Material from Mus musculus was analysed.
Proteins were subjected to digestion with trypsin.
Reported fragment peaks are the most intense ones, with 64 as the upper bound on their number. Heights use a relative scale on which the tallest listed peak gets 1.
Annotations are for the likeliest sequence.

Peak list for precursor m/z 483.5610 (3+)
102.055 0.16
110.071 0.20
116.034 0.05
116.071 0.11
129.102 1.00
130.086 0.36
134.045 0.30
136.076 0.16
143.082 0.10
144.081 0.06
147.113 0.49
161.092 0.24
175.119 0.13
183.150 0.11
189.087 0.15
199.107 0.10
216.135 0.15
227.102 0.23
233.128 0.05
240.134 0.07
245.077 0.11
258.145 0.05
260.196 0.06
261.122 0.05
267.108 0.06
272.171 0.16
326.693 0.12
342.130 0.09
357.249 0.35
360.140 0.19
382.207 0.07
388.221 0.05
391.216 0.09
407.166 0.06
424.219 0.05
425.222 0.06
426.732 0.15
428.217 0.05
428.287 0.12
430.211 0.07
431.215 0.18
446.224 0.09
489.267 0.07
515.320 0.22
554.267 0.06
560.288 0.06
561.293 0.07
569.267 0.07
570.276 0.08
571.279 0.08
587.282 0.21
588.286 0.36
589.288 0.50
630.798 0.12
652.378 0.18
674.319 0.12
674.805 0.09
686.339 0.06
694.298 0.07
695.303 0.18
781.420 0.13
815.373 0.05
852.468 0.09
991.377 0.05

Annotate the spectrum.
  129.10 y1-H2O
  147.11 y1
  130.09 y1-NH3
  357.25 y3
  161.09 a2
  515.32 y5
  110.07 Imm-H
  652.38 y6
  102.06 Imm-E
  426.73 y8(2+)
  189.09 b2
  781.42 y7
  428.29 y4
  674.32 y12(2+)
  326.69 y6(2+)
  630.80 y11(2+)
  446.22 b4
  391.22 y7(2+)
  382.21 y7-H2O(2+)
  260.20 y2
  428.22 b4-H2O

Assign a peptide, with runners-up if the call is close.
- TSKEC(triox)AEHSAPIK	90%

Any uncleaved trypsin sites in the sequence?
It contains 1, located after K3.

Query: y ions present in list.
y1, y2, y3, y4, y5, y6, y7, y8, y11 and y12.

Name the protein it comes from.
Sialin (Slc17a5, Q8BN82), residues 79 to 91.

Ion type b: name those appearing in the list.
b2 and b4.